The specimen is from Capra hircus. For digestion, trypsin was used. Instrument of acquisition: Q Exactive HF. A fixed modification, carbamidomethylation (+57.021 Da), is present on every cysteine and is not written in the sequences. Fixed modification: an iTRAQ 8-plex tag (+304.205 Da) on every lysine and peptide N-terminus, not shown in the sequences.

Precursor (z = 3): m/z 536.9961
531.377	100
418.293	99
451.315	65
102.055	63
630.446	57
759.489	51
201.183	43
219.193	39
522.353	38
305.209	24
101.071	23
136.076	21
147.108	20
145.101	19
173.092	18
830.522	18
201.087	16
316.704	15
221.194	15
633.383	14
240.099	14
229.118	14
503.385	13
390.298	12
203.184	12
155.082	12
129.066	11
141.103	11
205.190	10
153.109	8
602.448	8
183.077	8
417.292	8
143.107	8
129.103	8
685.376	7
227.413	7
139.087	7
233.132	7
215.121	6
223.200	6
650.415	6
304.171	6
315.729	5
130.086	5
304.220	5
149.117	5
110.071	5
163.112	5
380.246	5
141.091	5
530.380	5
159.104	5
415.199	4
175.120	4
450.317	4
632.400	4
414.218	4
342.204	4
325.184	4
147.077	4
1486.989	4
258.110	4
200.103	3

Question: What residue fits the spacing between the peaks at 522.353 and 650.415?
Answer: Observed difference: 128.062. Matching residue: glutamine (Q). Residue mass: 128.059.

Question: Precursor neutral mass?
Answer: 1607.966 Da, obtained as 3 × (m/z − 1.00728).

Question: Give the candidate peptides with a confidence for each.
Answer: LLVEAEQAK (high)

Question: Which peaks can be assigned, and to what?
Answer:
m/z 451.32: y1+
m/z 522.35: y2+
m/z 650.42: y3+
m/z 418.29: b1+
m/z 531.38: b2+
m/z 630.45: b3+
m/z 759.49: b4+
m/z 830.52: b5+
m/z 632.40: y3-H2O+
m/z 633.38: y3-NH3+
m/z 390.30: a1+
m/z 503.39: a2+
m/z 602.45: a3+
m/z 173.09: internal EA-CO
m/z 183.08: internal EA-H2O
m/z 200.10: internal QA
m/z 201.09: internal EA
m/z 229.12: internal VE
m/z 101.07: imm(Q)
m/z 102.06: imm(E)
m/z 305.21: intact tag

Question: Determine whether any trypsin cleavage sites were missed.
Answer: None.

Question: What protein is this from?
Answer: Hyaluronan and proteoglycan link protein 1 (HAPLN1, A0A452FU44), residues 40 to 48 (not unique: other genes encoding it, 1).

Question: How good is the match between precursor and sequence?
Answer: m/z calculated: 536.9975. Resulting error: -2.7 ppm.